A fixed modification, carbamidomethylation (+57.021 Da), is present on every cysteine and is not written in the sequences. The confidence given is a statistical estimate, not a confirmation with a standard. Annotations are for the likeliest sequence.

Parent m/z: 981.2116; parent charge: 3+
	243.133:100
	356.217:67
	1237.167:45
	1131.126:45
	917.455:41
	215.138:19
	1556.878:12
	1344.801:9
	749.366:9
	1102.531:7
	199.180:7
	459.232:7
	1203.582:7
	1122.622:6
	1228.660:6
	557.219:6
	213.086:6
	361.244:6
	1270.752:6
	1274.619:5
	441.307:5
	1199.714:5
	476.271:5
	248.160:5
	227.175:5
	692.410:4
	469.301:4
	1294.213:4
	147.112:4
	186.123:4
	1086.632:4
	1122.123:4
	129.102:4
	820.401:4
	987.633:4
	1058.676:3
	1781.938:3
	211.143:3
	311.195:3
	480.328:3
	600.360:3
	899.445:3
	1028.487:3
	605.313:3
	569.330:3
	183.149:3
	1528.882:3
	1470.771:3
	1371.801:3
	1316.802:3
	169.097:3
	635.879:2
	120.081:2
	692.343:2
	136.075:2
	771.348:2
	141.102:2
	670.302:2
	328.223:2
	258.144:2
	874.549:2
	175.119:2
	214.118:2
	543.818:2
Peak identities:
- 147.112: y1 +K
- 248.160: y2 +T
- 361.244: y3 +L
- 476.271: y4 +D
- 605.313: y5 +E
- 692.343: y6 +S
- 749.366: y7 +G
- 820.401: y8 +A
- 917.455: y9 +P
- 459.232: y9^2+
- 1102.531: y11 +GQ
- 1203.582: y12 +T
- 1274.619: y13 +A
- 1781.938: y18
- 1131.126: y22^2+
- 1237.167: y24^2+ +PD
- 243.133: b2 +LE
- 356.217: b3 +L
- 469.301: b4 +L
- 129.102: y1-18
- 899.445: y9-18
- 1028.487: y10-17
- 1122.123: y22-18^2+
- 1122.622: y22-17^2+
- 1228.660: y24-17^2+
- 215.138: a2
- 328.223: a3
- 441.307: a4
- 141.102: int PA-28
- 169.097: int PA
- 183.149: int LP-28
- 199.180: int LL-28
- 211.143: int LP
- 213.086: int PD
- 227.175: int LL
- 480.328: int PLLR
- 557.219: int PAGSED
- 692.410: int PDPLLR
Candidate: LELLPDPLLRPSPLLATGQPAGSEDLTK
ID confidence: 99%
Elemental formula: C132H221N33O42
Intensity explained: 83%
Protein match: Nuclear receptor corepressor 2 (NCOR2, Q9Y618)
Protein positions: 110-137
Neutral mass: 2940.613 Da

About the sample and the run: The study covers Homo sapiens and Mus musculus. Proteolytic enzyme: trypsin. MS used: Orbitrap Exploris 480.